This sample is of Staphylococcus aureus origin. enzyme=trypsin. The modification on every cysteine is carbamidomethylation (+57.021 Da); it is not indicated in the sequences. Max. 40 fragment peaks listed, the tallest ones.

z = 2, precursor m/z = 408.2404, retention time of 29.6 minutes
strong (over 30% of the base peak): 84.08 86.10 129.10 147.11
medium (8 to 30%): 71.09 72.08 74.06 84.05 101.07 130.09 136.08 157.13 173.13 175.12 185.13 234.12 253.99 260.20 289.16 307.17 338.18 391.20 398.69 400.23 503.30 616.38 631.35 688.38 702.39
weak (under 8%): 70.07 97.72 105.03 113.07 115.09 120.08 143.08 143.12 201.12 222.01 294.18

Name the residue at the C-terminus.
That is arginine (R).

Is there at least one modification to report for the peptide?
Negative.

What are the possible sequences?
#1 IAQTINR - near certain

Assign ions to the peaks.
175.12: y1
289.16: y2
503.30: y4
631.35: y5
702.39: y6
185.13: b2
307.17: y5-H2O(2+)
157.13: a2
74.06: T immonium
84.05: Q-NH3 immonium
86.10: L/I immonium
101.07: Q immonium